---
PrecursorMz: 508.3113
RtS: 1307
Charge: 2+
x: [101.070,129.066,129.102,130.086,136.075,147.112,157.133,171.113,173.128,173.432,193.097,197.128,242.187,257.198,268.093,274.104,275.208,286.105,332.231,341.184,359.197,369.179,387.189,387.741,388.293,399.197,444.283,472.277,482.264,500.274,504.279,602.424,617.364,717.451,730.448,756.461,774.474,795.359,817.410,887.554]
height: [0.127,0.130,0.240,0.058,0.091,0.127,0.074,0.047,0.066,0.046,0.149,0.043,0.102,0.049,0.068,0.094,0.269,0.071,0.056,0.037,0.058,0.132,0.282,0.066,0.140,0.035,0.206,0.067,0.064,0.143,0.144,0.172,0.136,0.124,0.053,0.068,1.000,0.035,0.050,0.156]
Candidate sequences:
1) GAIGDTIIKK: 99%
Mods: none; Formula: C45H82N12O14; Monoisotopic mass: 1014.6073 Da; Mass error: +0.7 ppm; Matched intensity: 68%; Cleavages seen: 7 of 9; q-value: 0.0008; From protein: UDP-3-O-acylglucosamine N-acyltransferase (lpxD, Q8R6D9); Residues: 214-223; Taxon: Fusobacterium nucleatum; Measured neutral mass: 1014.608 Da; Residues whose order the peaks leave open: G1-A2, T6-I7
Matched peaks: a2 = 101.07 | b2 = 129.07 | y1-H2O = 129.10 | y1-NH3 = 130.09 | y1 = 147.11 | internal IG = 171.11 | internal IK = 242.19 | y2-H2O = 257.20 | internal GDT = 274.10 | y2 = 275.21 | internal IGDT = 387.19 | y7²⁺ = 387.74 | y3 = 388.29 | y8²⁺ = 444.28 | y5 = 602.42 | y6 = 717.45 | y7-H2O = 756.46 | y7 = 774.47 | y8 = 887.55

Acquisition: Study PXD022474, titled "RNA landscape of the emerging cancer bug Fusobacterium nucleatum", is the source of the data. The sample derives from Fusobacterium nucleatum subsp. nucleatum ATCC 23726. The study maps the RNA landscape of Fusobacterium nucleatum and tests the regulatory sRNA FoxI by proteomics. Total protein or outer membrane fractions were analysed from bacteria carrying an empty vector, a FoxI overexpression plasmid, or a plasmid expressing the mutant FoxI-3C, with a gel region of interest analysed. Recorded for this sample: strain: ATCC 23726. Protease: trypsin. MS2 spectra: HCD, acquired on Orbitrap Fusion.